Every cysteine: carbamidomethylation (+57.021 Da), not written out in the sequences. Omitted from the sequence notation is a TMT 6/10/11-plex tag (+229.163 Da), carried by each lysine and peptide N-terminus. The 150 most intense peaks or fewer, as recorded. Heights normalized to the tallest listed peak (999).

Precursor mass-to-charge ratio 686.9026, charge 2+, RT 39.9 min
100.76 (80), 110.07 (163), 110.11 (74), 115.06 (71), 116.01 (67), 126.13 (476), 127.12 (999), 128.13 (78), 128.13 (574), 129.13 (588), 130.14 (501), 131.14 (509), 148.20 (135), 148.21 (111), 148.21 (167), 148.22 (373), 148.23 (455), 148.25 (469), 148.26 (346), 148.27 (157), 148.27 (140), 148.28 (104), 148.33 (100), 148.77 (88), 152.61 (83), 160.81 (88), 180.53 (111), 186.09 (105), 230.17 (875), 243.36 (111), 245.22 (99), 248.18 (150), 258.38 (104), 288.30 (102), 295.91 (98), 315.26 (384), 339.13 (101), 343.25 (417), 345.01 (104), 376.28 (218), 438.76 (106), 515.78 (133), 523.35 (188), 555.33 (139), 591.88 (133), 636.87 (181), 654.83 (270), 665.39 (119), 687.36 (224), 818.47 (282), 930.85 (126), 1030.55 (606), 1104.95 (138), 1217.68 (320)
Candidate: LPDGHTFK
Assignment confidence: 90%
Formula: C58[13C]8H103N13[15N]2O16; Mass error: -0.7 ppm; Explained intensity: 55%; Backbone bonds with an ion: 4 of 7; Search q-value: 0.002; Protein match: Galectin (LGALS1, A0ABI8A295); Residues: 166-173; Organism: Felis catus; Order not shown by the fragments: P2-D3, G4-T6
Assignments: 376.28 [y1+ +K], 523.35 [y2+ +F], 818.47 [y5+ +GHT], 1030.55 [y7+ +PD], 515.78 [y7++], 343.25 [b1+ +L], 555.33 [b3+ +PD], 315.26 [a1+], 110.07 [imm(H)], 230.17 [cleaved tag], 126.13 [reporter ion], 127.12 [reporter ion], 128.13 [reporter ion], 128.13 [reporter ion], 129.13 [reporter ion], 130.14 [reporter ion], 131.14 [reporter ion]

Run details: Organism of origin: Felis catus. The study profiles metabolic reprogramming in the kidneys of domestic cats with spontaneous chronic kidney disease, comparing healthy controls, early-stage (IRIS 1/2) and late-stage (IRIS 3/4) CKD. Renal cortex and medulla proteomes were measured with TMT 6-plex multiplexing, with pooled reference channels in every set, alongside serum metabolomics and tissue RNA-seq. Recorded for this sample: material: kidney medulla. The enzyme used for digestion was trypsin. Mass spectrometer: Orbitrap Fusion Lumos.